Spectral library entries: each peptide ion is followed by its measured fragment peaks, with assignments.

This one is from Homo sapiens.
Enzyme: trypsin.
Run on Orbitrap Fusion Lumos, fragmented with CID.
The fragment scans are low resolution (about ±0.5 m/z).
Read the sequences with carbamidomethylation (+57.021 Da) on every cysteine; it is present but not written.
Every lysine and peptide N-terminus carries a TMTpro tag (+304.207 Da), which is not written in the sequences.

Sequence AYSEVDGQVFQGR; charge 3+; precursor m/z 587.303
232.2; 116 <y2>
301.1; 42
360.2; 131 <y3>
369.2; 28
375.2; 23
376.2; 34
378.3; 23
382.3; 21
396.3; 34 <y7^2+>
427.7; 162 <b5^2+>
428.3; 46
451.3; 50
453.7; 40 <y8^2+>
482.3; 38
485.3; 80 <b6^2+>
485.9; 22
490.2; 26
495.1; 28
503.3; 53 <y9^2+>
507.3; 584 <y4>
507.8; 25
508.3; 126
513.8; 75 <b7^2+>
522.2; 21
539.4; 31 <b2>
552.5; 102
568.8; 39
569.3; 30
575.6; 34
576.0; 26
577.9; 133 <b8^2+>
578.5; 87
579.5; 36
581.5; 24
581.8; 26
595.3; 30
606.4; 207 <y5>
607.4; 48 <y5 isotope>
613.5; 33
618.3; 86 <b9-18^2+>
618.7; 62
619.1; 32
626.8; 44
627.4; 999 <b9^2+>
628.0; 319
628.7; 35
692.0; 44
700.9; 180 <b10^2+>
701.4; 119
734.4; 33 <y6>
755.5; 228 <b4>
756.5; 84 <b4 isotope>
764.9; 68 <b11^2+>
765.4; 47
791.4; 78 <y7>
793.4; 25 <b12^2+>
793.9; 27
854.5; 128 <b5>
855.5; 37 <b5 isotope>
889.5; 25 <y8-17>
906.5; 103 <y8>
969.5; 71 <b6>
970.5; 28 <b6 isotope>
1154.7; 47 <b8>
Probability: 0.99

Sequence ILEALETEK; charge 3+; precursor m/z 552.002
211.2; 23
310.2; 47
321.3; 34
341.2; 127 <y3^2+>
366.1; 22
388.2; 44
397.2; 30
405.7; 30 <y4^2+>
406.2; 21
409.3; 26
422.9; 109 <b5^2+>
423.3; 28
450.3; 35
451.3; 675 <y1>
451.9; 21
452.3; 78
453.2; 21
486.8; 23
487.3; 256 <b6^2+>
487.9; 87
493.6; 19
506.6; 19
507.3; 21
508.4; 34
509.3; 46
516.0; 21
516.5; 25
517.2; 20
519.3; 191
520.4; 43
524.5; 21
529.0; 145 <b7-18^2+>
534.2; 261
535.1; 54
535.9; 25
537.8; 356 <b7^2+>
538.4; 181
540.2; 280
542.2; 19
542.9; 136
543.4; 117
546.1; 999 <precursor-18^3+>
546.4; 441
547.0; 31
562.3; 20
566.4; 56
580.4; 210 <y2>
581.4; 42 <y2 isotope>
593.4; 654 <b8-18^2+>
593.9; 290
602.4; 246 <b8^2+>
602.9; 85
653.4; 27
681.4; 115 <y3>
682.3; 29 <y3 isotope>
695.5; 60
731.5; 43 <b4>
794.5; 70
810.4; 24 <y4>
844.6; 70 <b5>
845.6; 27 <b5 isotope>
893.6; 24
973.6; 99 <b6>
974.7; 23 <b6 isotope>
Probability: 0.99

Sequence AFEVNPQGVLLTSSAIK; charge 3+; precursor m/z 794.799
451.4; 600 <y1>
452.3; 149 <y1 isotope>
563.5; 36
564.5; 848 <y2>
565.5; 243 <y2 isotope>
566.4; 32
574.3; 38 <b8^2+>
623.9; 86 <b9^2+>
624.4; 96
635.5; 161 <y3>
636.5; 78 <y3 isotope>
680.5; 89 <b10^2+>
681.0; 125
681.5; 49
682.4; 43
722.6; 125 <y4>
737.0; 172 <b11^2+>
737.5; 253
738.0; 90
745.7; 32
751.5; 41 <b4>
763.0; 32
763.5; 48
766.1; 42
773.5; 41
774.4; 89
776.9; 68
777.4; 102
777.8; 69
778.5; 61
779.0; 65
779.5; 64
783.3; 181
786.1; 39
808.4; 57
809.6; 62 <y5>
810.5; 32 <y5 isotope>
813.1; 32
813.6; 63
822.0; 236 <b13-18^2+>
822.6; 428
823.1; 174
831.0; 37 <b13^2+>
831.5; 79
837.5; 54 <a5>
856.6; 59
857.1; 138 <y14-18^2+>
865.5; 102 <b5>
866.0; 138
866.6; 94
874.9; 32
900.7; 35
901.1; 412 <b15-18^2+>
901.6; 999
902.2; 475
910.1; 39 <b15^2+>
910.7; 156 <y6>
911.6; 34 <y6 isotope>
966.6; 245 <b16^2+>
967.1; 707
967.6; 387
968.3; 58
1246.8; 50 <b9>
1247.7; 54
Probability: 0.99